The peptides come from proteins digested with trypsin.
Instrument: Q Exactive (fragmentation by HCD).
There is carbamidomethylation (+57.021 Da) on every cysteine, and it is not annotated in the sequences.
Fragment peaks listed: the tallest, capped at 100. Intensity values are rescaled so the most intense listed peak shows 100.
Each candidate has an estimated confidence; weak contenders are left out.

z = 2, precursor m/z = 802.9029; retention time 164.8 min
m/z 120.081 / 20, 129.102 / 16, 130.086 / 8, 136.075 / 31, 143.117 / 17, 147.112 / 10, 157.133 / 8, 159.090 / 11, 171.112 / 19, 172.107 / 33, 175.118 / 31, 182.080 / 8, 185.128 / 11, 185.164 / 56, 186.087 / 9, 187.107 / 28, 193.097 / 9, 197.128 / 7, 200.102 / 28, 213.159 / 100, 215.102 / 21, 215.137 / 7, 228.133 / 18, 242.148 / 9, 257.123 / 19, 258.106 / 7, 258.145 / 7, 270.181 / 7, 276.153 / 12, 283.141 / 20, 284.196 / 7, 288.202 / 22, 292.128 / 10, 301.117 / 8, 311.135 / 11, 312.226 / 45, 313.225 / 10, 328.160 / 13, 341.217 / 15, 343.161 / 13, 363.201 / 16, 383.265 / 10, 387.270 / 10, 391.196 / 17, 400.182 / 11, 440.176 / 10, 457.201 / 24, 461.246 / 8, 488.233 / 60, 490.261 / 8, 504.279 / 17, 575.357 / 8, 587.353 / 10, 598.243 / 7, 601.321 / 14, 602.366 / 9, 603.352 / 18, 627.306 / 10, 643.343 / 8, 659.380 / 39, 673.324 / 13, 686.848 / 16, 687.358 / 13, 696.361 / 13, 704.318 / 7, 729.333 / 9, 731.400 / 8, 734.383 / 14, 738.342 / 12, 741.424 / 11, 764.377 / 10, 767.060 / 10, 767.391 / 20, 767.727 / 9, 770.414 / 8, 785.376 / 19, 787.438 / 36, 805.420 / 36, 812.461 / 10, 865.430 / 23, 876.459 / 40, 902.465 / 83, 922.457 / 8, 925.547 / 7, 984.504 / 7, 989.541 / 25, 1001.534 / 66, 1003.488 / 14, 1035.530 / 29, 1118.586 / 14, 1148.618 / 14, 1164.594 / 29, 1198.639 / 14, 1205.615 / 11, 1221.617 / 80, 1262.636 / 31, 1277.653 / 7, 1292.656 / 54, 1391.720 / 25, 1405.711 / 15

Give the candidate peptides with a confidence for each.
DVQGSELAAM[Oxidation]AEVLR (confidence 99%)

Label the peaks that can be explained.
| m/z | ion |
|---|---|
| 175.118 | y1 |
| 187.107 | a2 |
| 215.102 | b2 |
| 288.202 | y2 |
| 343.161 | b3 |
| 387.270 | y3 |
| 400.182 | b4 |
| 587.353 | y5 |
| 598.243 | b6-H2O |
| 686.848 | y13-H2O^2 |
| 729.333 | b7 |
| 734.383 | y6 |
| 741.424 | y7-CH4SO |
| 805.420 | y7 |
| 812.461 | y8-CH4SO |
| 876.459 | y8 |
| 925.547 | y9-CH4SO |
| 989.541 | y9 |
| 1118.586 | y10 |
| 1198.639 | y12-CH4SO |
| 1205.615 | y11 |
| 1262.636 | y12 |